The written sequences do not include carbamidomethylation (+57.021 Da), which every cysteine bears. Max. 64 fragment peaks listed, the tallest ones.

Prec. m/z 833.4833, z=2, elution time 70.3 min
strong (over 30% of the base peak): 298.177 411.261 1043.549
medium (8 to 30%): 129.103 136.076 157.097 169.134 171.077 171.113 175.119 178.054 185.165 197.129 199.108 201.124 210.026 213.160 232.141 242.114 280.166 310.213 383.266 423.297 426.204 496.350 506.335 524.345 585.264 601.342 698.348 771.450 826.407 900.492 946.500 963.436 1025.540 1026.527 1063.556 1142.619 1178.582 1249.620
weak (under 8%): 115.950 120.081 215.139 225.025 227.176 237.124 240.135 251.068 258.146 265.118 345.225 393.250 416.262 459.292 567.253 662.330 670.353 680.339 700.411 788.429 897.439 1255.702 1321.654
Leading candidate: TPVIIVPGTGGSQLQAK
Conf.: very strong
Also possible: nothing close
Mods: none | Calculated monoisotopic mass: 1664.9461 Da | Precursor mass error: +3.6 ppm | Backbone bonds with an ion: 8 of 16 | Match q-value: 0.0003 | Neutral mass: 1664.952 Da | Stretches of unproven order: T1-P2, G8-T9, G10-Q13, L14-K17
Ion assignments:
  129.103 y1-H2O
  169.134 int PV-CO
  171.113 a2
  185.165 int VI-CO
  197.129 int PV
  199.108 b2
  201.124 y2-NH3
  213.160 int VI
  227.176 int II
  280.166 b3-H2O
  298.177 b3
  310.213 int PVI
  383.266 a4
  393.250 b4-H2O
  411.261 b4
  423.297 int PVII
  459.292 y4
  496.350 a5
  506.335 b5-H2O
  524.345 b5
  788.429 y8
  946.500 y10
  1025.540 y11-H2O
  1026.527 y11-NH3
  1043.549 y11
  1142.619 y12
  1255.702 y13
Another precursor seems to contribute: GVTSAADYEAVNAALGR (2+, m/z 832.92): b2 157.097, y1 175.119, y2 232.141, b3 258.146, y3 345.225, y4 416.262, y6 601.342, y7 700.411, y8 771.450, y9 900.492, y10 1063.556, y11 1178.582, y12 1249.620

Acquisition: The sample: organism: Montipora capitata; material: coral tissue and skeletal matrix. Cleavage enzyme: trypsin. Instrument: Q Exactive (fragmentation by HCD).